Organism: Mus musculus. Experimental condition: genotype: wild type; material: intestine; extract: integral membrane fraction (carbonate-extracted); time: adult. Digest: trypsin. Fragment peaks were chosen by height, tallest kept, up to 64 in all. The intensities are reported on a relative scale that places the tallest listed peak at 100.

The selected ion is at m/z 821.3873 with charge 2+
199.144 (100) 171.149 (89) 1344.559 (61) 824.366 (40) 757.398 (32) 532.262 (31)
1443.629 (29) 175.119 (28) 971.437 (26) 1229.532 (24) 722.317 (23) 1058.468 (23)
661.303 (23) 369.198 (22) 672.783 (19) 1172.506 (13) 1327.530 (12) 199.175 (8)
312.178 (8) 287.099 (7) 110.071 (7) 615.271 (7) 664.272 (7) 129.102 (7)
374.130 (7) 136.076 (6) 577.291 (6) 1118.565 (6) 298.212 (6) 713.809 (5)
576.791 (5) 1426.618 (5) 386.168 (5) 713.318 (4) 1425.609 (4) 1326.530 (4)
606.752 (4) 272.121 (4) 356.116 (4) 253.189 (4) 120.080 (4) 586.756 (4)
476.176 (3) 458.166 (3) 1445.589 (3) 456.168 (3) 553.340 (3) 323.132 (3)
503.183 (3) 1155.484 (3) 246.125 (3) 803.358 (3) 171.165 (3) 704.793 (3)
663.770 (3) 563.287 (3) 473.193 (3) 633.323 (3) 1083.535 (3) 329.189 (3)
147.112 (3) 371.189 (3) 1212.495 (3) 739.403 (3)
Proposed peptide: VVVN[Deamidated]GNSFYEYGHR
Match probability: 0.99
Next best: none found
Elemental formula: C74H104N20O23 | Matched intensity: 83% | Bond coverage: 12 of 13 | Taxon: Mus musculus
Fragment annotation:
175.119: y1 +R
312.178: y2 +H
369.198: y3 +G
532.262: y4 +Y
661.303: y5 +E
824.366: y6 +Y
971.437: y7 +F
1058.468: y8 +S
1172.506: y9 +N
586.756: y9 2+
1229.532: y10 +G
615.271: y10 2+
1344.559: y11 +N[Deamidated]
672.783: y11 2+
1443.629: y12 +V
722.317: y12 2+
199.144: b2 +VV
298.212: b3 +V
1155.484: y9-NH3
1212.495: y10-NH3
606.752: y10-NH3 2+
1327.530: y11-NH3
664.272: y11-NH3 2+
1425.609: y12-H2O
713.318: y12-H2O 2+
713.809: y12-NH3 2+
171.149: a2
287.099: N[Deamidated]GN internal
374.130: N[Deamidated]GNS internal
386.168: VN[Deamidated]GN internal
110.071: imm H
120.080: imm F
136.076: imm Y
1426.618: y12-H2O isotope